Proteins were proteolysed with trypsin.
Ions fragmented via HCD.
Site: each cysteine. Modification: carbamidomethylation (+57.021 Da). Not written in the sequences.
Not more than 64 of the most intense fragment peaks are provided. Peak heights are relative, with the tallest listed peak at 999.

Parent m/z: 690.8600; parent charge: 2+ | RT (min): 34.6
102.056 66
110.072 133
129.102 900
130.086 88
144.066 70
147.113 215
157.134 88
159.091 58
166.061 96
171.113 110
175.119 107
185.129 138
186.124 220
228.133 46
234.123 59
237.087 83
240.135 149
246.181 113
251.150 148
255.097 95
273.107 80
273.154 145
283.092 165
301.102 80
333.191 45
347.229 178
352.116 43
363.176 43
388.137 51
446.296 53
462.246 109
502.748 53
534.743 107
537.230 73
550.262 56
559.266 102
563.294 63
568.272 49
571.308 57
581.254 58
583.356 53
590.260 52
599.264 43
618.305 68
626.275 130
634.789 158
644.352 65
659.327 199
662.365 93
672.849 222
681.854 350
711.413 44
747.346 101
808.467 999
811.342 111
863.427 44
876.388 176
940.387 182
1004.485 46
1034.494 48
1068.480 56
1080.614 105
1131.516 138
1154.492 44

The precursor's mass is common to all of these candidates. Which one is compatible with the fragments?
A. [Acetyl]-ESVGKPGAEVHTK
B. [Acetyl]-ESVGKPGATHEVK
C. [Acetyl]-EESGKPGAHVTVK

Option C.

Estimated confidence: very strong, 99%
Peak labels: 102.056 -> imm. E, 110.072 -> imm. H, 129.102 -> y1-18, 130.086 -> y1-17, 144.066 -> a1, 147.113 -> y1, 246.181 -> y2, 273.107 -> a2, 273.154 -> int(SGK), 283.092 -> b2-18, 301.102 -> b2, 347.229 -> y3, 363.176 -> int(PGAH), 388.137 -> b3, 446.296 -> y4, 462.246 -> int(PGAHV), 559.266 -> b11-18(2+), 563.294 -> int(PGAHVT), 568.272 -> b11(2+), 583.356 -> y5, 681.854 -> p-18(2+), 711.413 -> y7, 808.467 -> y8, 1034.494 -> b10, 1080.614 -> y11